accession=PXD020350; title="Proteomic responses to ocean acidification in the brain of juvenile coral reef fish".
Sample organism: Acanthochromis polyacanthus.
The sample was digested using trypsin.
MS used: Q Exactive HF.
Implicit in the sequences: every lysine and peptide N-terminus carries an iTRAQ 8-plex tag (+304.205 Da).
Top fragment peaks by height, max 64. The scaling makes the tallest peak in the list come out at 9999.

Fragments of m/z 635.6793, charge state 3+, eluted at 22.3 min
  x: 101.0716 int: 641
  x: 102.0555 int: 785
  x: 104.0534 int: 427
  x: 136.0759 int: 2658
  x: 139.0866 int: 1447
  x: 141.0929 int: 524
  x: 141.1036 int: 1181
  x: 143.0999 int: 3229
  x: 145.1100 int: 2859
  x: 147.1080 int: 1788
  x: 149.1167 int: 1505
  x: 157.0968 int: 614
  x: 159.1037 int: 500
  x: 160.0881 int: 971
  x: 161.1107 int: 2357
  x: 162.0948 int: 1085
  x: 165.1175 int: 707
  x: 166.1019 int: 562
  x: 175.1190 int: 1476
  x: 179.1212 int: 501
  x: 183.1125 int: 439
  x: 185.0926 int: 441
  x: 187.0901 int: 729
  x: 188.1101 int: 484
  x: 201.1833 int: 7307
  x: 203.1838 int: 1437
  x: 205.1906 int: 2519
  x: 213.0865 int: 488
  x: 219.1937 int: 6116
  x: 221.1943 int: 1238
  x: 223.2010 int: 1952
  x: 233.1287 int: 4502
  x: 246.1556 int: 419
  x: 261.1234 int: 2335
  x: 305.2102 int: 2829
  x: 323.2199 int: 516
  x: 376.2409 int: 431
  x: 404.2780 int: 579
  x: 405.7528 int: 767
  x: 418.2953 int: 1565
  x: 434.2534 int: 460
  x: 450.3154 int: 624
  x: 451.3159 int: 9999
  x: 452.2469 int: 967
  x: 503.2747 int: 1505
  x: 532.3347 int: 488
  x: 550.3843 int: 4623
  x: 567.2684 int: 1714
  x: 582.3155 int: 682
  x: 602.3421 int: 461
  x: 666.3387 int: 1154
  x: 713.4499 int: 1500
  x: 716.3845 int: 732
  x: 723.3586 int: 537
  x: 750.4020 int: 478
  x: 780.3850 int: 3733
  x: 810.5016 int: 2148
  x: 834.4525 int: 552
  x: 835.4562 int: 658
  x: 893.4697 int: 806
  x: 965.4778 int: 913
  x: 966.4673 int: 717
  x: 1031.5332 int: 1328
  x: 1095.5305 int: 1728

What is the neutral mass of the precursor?
With 1.00728 as the proton mass, (m/z − 1.00728) × 3 = 1904.016 Da.

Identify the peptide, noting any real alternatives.
M(+15.99)DVGGLSDPYVK (confidence 99%)

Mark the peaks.
104.0534 (M immonium), 136.0759 (Y immonium), 305.2102 (whole tag), 405.7528 (y4^2+), 451.3159 (y1), 452.2469 (b1), 503.2747 (b2-CH4SO), 550.3843 (y2), 567.2684 (b2), 602.3421 (b3-CH4SO), 666.3387 (b3), 713.4499 (y3), 716.3845 (b5-CH4SO), 723.3586 (b4), 780.3850 (b5), 810.5016 (y4), 893.4697 (b6), 1031.5332 (b8-CH4SO), 1095.5305 (b8)

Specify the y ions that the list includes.
y1, y2, y3 and y4.

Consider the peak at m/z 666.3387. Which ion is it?
The peak at m/z 666.3387 is the ion b3, which here means the first 3 residues (MDV), charge 1+.

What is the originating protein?
Synaptotagmin (A0A3Q1F462), residues 336 to 347 (other genes whose proteins hold it: 4).